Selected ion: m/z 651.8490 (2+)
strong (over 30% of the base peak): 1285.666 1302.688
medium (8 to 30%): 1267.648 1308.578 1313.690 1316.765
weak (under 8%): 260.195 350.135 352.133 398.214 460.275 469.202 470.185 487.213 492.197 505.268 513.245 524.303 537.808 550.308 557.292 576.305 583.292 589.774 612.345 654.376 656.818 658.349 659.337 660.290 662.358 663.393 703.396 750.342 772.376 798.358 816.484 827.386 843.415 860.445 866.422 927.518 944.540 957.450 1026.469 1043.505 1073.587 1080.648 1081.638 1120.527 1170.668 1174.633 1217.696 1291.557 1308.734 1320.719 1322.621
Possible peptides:
- QTEQLKDAELK: strong
Modifications: none | Calculated monoisotopic mass: 1301.6827 Da | Cleavages seen: 7 of 10 | Species: Mus musculus | Observed mass: 1301.683 Da | Residues whose order the peaks leave open: K6-D7, A8-E9, L10-K11
Ions assigned: y2 at 260.195, y4 at 460.275, b4-H2O at 469.202, b4-NH3 at 470.185, b4 at 487.213, b9-H2O++ at 513.245, y5-H2O at 557.292, y6 at 703.396, y7 at 816.484, b7 at 843.415, y8-NH3 at 927.518, y8 at 944.540, b9-NH3 at 1026.469, b9 at 1043.505, y9 at 1073.587, y10 at 1174.633, p at 1302.688

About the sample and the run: Species sampled: Mus musculus. The peptides come from proteins digested with trypsin. Source instrument: timsTOF Pro 2. The peak lists were processed by MaxQuant, which moves fragments of known charge to their 1+ m/z.